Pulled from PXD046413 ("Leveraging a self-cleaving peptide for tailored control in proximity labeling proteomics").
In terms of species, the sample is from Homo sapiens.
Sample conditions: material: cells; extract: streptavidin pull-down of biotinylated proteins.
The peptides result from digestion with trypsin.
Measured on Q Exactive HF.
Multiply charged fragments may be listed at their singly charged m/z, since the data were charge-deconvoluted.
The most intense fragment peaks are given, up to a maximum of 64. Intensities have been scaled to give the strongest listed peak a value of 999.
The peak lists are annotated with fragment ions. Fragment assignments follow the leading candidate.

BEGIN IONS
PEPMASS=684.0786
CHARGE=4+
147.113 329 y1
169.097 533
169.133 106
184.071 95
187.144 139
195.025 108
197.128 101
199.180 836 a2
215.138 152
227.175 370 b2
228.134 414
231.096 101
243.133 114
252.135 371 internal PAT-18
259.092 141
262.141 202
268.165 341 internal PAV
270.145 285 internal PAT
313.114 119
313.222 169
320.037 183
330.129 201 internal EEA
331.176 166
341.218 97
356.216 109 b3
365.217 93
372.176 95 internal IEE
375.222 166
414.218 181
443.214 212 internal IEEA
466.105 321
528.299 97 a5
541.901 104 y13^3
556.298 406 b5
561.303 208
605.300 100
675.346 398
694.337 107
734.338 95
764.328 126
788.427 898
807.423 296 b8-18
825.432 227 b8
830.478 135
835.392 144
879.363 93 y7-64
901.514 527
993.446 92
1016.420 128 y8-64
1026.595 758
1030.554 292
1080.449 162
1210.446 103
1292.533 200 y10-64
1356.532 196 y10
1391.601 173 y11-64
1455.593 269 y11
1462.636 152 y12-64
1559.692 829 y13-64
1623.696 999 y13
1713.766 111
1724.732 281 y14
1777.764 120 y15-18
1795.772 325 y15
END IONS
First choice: IIEEAPATIATPAVFEHM[+15.9949]EQC[+119.0041]AVK (35%)
Neutral mass: 2732.285 Da